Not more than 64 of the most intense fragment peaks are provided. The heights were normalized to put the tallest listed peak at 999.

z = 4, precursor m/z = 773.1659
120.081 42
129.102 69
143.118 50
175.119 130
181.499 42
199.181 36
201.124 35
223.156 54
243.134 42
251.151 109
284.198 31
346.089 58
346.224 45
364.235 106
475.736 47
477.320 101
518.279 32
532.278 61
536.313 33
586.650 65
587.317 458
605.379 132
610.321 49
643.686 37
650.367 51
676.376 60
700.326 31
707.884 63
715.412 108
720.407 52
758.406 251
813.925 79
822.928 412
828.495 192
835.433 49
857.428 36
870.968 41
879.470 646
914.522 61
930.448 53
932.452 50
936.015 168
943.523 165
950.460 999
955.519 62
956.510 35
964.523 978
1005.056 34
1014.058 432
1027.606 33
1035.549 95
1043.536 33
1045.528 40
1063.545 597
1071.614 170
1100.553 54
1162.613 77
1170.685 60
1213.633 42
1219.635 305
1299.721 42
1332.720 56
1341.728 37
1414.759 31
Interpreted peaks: 175.12 -> y1+ | 587.32 -> y5+ | 715.41 -> y6+ | 828.50 -> y7+ | 943.52 -> y8+ | 1071.61 -> y9+ | 536.31 -> y9++ | 1170.69 -> y10+ | 1299.72 -> y11+ | 650.37 -> y11++ | 1414.76 -> y12+ | 707.88 -> y12++ | 758.41 -> y13++ | 822.93 -> y14++ | 879.47 -> y15++ | 586.65 -> y15+++ | 936.02 -> y16++ | 964.52 -> y17++ | 1014.06 -> y18++ | 676.38 -> y18+++ | 251.15 -> b2+ | 364.24 -> b3+ | 477.32 -> b4+ | 605.38 -> b5+ | 720.41 -> b6+ | 835.43 -> b7+ | 950.46 -> b8+ | 475.74 -> b8++ | 1063.55 -> b9+ | 532.28 -> b9++ | 1162.61 -> b10+ | 1219.64 -> b11+ | 610.32 -> b11++ | 1332.72 -> b12+ | 813.93 -> y14-H2O++ | 955.52 -> y17-H2O++ | 1005.06 -> y18-H2O++ | 346.22 -> b3-H2O+ | 932.45 -> b8-H2O+ | 1045.53 -> b9-H2O+ | 223.16 -> a2+ | 1035.55 -> a9+ | 201.12 -> internal LS | 243.13 -> internal LE | 284.20 -> internal GIL | 346.09 -> internal DDD
Suggested sequence: HLILQDDDIVGILETDEVKDLKPLSDR
Match probability: 99%
Mods: none | Formula: C135H225N35O47 | Calculated monoisotopic mass: 3088.6292 Da | Precursor mass error: +1.7 ppm | Explained intensity: 91% | From protein: 20 kDa chaperonin, chloroplastic (KIW84_040675, A0A9D4X7V9) | Species: Pisum sativum | Neutral mass: 3088.634 Da | Order taken from the database: H1-L2, P23-D26

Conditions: The origin of the sample is Lathyrus oleraceus. Pea chloroplasts were lysed, and membranes were separated on discontinuous then continuous sucrose gradients. Fractions were TCA-precipitated, gel-loaded and digested in-gel with trypsin. Peptides were run by nano-LC-MS/MS on a CSH C18 column with an Orbitrap Eclipse and searched with Mascot. Sample conditions: material: chloroplast membrane fraction; extract: sucrose gradient membrane fraction, in-gel tryptic digest. The proteins had been digested by trypsin. Instrument used: Orbitrap Eclipse.